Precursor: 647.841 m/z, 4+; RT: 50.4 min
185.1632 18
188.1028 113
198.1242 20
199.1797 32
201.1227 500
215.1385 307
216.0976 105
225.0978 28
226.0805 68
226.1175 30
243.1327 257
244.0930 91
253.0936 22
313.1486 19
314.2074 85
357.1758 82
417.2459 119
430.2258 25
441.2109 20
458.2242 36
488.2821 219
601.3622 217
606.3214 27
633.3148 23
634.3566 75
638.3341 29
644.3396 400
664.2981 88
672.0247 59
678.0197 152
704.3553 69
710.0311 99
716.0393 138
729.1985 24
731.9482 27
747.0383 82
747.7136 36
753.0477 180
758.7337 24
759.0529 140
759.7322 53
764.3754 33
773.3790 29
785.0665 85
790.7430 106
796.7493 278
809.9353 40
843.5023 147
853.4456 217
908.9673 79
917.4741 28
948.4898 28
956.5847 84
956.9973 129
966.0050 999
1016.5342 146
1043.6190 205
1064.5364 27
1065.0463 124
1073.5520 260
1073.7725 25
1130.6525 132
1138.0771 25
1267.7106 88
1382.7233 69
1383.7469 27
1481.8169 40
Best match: SILENTPQSHVDHSSLK[GG]LALER
Match confidence: almost certain
Also possible: none
PTMs: a diglycine remnant of ubiquitin on K17
Molecular formula: C110H182N34O38
Monoisotopic mass: 2587.3354 Da
Share of listed intensity explained: 84%
Cleavages seen: 18 of 21
Interpreted peaks: y3+ +LER at 417.2459; y4+ +A at 488.2821; y5+ +L at 601.3622; y6+ +K[GG] at 843.5023; y7+ +L at 956.5847; y8+ +S at 1043.6190; y9+ +S at 1130.6525; y10+ +H at 1267.7106; y10++ at 634.3566; y11+ +D at 1382.7233; y12+ +V at 1481.8169; y13++ +H at 809.9353; y14++ +S at 853.4456; y15++ +Q at 917.4741; y16++ +P at 966.0050; y16+++ at 644.3396; y17++ +T at 1016.5342; y17+++ at 678.0197; y18++ +N at 1073.5520; y18+++ at 716.0393; y19++ +E at 1138.0771; y19+++ at 759.0529; y20+++ +L at 796.7493; b2+ +SI at 201.1227; b3+ +L at 314.2074; b14++ at 773.3790; y15-NH3++ at 908.9673; y16-H2O++ at 956.9973; y18-H2O++ at 1064.5364; y18-NH3++ at 1065.0463; int. NT-CO at 188.1028; int. PQ-CO at 198.1242; int. LE-CO at 215.1385; int. NT at 216.0976; int. SH at 225.0978; int. EN-H2O at 226.0805; int. PQ at 226.1175; int. LE at 243.1327; int. EN at 244.0930; int. DH at 253.0936; int. NTP at 313.1486; int. LEN at 357.1758; int. NTPQ at 441.2109; int. LENT at 458.2242

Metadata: The origin of the sample is Mus musculus. Recorded for this sample: material: macrophages; treatment: vehicle (PBS); extract: K-ε-GG ubiquitin remnant peptide enrichment. Digestion enzyme: trypsin. Note that the data were acquired on Q Exactive with HCD fragmentation.